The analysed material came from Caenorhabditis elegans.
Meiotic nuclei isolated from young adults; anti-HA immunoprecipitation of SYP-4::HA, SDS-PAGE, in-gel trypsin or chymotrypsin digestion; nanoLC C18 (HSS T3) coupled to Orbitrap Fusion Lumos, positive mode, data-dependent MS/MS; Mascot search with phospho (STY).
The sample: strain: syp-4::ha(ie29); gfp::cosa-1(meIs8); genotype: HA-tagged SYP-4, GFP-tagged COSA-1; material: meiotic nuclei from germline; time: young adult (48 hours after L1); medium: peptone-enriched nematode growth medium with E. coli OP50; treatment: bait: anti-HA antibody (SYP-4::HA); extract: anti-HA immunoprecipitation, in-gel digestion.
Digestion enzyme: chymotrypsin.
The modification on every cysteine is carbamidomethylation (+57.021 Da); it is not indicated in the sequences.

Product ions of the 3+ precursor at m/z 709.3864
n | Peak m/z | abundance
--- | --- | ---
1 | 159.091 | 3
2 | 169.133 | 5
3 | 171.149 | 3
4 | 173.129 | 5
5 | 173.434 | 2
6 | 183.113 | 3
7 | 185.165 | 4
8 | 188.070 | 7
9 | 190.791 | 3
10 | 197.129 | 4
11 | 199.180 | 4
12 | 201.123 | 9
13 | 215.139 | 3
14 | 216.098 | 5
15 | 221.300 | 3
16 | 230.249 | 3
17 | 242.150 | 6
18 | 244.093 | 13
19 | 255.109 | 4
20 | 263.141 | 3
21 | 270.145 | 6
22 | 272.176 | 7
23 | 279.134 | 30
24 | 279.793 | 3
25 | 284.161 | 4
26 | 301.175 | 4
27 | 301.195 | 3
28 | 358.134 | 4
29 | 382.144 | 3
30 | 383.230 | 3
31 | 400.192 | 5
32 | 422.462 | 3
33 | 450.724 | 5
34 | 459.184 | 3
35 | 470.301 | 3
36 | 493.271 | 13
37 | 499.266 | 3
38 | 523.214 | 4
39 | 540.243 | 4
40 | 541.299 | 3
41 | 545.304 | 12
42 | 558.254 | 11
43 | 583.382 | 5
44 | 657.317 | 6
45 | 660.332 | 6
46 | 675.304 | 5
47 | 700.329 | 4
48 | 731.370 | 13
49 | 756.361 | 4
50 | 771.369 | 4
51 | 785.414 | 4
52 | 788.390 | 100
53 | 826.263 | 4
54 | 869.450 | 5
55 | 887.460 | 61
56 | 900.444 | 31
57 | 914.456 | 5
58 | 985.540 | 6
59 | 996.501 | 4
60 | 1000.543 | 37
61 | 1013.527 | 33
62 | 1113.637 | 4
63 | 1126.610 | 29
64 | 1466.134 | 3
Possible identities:
1) VTNQDVKDIIIVGADRQEL (confident, 99%)
Modified residues: none | Molecular formula: C91H156N26O32 | Calculated mass: 2125.1379 Da | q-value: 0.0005 | Protein match: Laminin-like protein lam-2 (lam-2, Q18823) | Residues: 594-612 | Organism: Caenorhabditis elegans | Measured neutral mass: 2125.137 Da | Termini: one end was not made by the enzyme | Order not fixed by the main ion series: V1-T2, N3-D5, R16-L19
Matched peaks: 788.390 -> y7 | 887.460 -> y8 | 1000.543 -> y9 | 1013.527 -> b9 | 900.444 -> b8 | 1126.610 -> b10 | 731.370 -> y6 | 244.093 -> internal QD | 545.304 -> y4 | 558.254 -> b5 | 201.123 -> b2 | 660.332 -> y5 | 657.317 -> b6 | 450.724 -> b8++ | 869.450 -> y8-H2O | 216.098 -> internal TN | 400.192 -> internal DRQ | 173.129 -> a2 | 358.134 -> internal NQD | 785.414 -> b7 | 771.369 -> y7-NH3 | 540.243 -> b5-H2O | 1113.637 -> y10 | 996.501 -> b9-NH3 | 459.184 -> internal TNQD | 470.301 -> internal KDII | 183.113 -> b2-H2O